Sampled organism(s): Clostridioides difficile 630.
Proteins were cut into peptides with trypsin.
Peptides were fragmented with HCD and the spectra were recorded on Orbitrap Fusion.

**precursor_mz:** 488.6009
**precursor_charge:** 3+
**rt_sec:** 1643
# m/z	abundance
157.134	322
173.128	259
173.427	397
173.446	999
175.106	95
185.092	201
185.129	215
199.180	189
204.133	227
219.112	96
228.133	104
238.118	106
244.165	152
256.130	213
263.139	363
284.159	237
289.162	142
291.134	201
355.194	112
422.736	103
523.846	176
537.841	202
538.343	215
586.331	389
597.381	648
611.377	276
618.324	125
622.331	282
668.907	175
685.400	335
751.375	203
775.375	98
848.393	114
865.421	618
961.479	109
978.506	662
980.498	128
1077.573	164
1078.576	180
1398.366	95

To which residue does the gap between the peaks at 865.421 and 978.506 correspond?
The gap equals 113.085 and corresponds to leucine or isoleucine (L/I), which has a residue mass of 113.084.

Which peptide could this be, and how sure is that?
IATTVLNEFRDGK
ID confidence: 0.99

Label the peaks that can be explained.
ion	m/z
a2	157.134
b2	185.129
y2	204.133
y5	622.331
y6	751.375
y7-NH3	848.393
y7	865.421
y8-NH3	961.479
y8	978.506
y9	1077.573
y9 iso1	1078.576

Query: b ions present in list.
b2.